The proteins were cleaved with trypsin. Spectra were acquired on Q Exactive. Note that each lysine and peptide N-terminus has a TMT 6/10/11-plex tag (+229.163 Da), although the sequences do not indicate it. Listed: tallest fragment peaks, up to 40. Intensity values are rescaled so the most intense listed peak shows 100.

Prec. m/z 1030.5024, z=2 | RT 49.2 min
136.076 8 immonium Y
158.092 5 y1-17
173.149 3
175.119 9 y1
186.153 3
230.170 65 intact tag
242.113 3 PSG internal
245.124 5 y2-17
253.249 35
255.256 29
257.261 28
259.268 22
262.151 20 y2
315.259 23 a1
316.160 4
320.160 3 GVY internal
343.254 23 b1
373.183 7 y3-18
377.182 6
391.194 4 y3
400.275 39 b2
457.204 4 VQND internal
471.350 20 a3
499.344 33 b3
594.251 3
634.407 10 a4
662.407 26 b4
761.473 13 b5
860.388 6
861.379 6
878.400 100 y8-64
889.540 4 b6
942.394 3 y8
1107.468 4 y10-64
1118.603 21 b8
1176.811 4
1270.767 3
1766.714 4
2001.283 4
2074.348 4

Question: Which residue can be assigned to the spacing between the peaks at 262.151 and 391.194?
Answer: gap=129.043; residue=glutamate (E); residue mass=129.043

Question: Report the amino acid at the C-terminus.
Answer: R = arginine.

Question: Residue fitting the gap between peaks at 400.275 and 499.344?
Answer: gap=99.069; residue=valine (V); residue mass=99.068

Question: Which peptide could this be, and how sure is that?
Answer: IGVYVQNDPSGYM[Oxidation]ESR
Chance of being right: 0.99

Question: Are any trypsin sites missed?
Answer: No.

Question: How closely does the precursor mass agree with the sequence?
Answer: The expected m/z is 1030.5014, making the error +0.9 ppm.

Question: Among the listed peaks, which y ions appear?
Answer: y1, y2, y3 and y8.

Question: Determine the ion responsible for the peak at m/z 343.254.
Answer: m/z: 343.254 | Ion: b1 | Description: the first residue (I), charge 1+